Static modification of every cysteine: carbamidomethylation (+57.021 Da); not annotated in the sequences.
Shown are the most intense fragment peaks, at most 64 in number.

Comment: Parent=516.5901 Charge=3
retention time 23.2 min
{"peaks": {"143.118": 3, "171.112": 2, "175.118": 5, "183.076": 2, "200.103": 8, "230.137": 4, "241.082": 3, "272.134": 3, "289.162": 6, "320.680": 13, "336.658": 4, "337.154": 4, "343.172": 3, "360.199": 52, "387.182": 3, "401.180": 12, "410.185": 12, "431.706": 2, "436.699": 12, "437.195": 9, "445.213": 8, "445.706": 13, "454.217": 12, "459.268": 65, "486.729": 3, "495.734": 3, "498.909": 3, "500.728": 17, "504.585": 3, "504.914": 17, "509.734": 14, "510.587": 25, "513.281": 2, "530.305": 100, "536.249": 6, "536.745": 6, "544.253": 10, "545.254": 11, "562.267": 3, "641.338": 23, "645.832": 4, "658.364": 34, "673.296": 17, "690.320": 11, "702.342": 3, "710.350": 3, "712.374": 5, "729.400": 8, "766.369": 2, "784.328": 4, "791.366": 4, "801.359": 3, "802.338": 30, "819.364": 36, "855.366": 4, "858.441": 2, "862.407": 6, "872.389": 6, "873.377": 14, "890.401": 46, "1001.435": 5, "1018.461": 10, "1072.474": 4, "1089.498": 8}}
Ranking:
1) QERFEEAQAVANR (confidence 0.99)
Elemental formula: C64H102N22O23; Monoisotopic mass: 1546.7488 Da; Explained intensity: 88%; Cleavages seen: 10 of 12; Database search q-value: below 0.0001; Precursor neutral mass: 1546.748 Da; Residues the ladder does not order: R3-E5
Peak labels: 143.12 internal AV-CO, 171.11 internal AV, 175.12 y1, 200.10 internal AQ, 230.14 y4++, 241.08 b2-NH3, 272.13 y2-NH3, 289.16 y2, 336.66 b5-H2O++, 337.15 b5-NH3++, 343.17 y3-NH3, 360.20 y3, 401.18 b6-H2O++, 410.19 b6++, 436.70 b7-H2O++, 437.20 b7-NH3++, 445.71 b7++, 459.27 y4, 500.73 b8-H2O++, 509.73 b8++, 510.59 parent-H2O+++, 513.28 y5-NH3, 530.31 y5, 536.25 b9-H2O++, 544.25 b4-NH3, 545.25 b9++, 641.34 y6-NH3, 645.83 y11++, 658.36 y6, 673.30 b5-NH3, 690.32 b5, 710.35 y12++, 712.37 y7-NH3, 729.40 y7, 791.37 a6, 801.36 b6-H2O, 802.34 b6-NH3, 819.36 b6, 858.44 y8, 862.41 a7, 872.39 b7-H2O, 873.38 b7-NH3, 890.40 b7, 1001.44 b8-NH3, 1018.46 b8, 1072.47 b9-NH3, 1089.50 b9

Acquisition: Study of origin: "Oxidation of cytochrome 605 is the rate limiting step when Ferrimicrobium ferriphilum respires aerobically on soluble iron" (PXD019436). The sample was prepared from Ferrimicrobium acidiphilum DSM 19497. Conditions of this sample: strain: DSM 19497; material: cells. Digestion of the proteins employed trypsin. The instrument was Orbitrap Fusion, and the fragmentation method was HCD.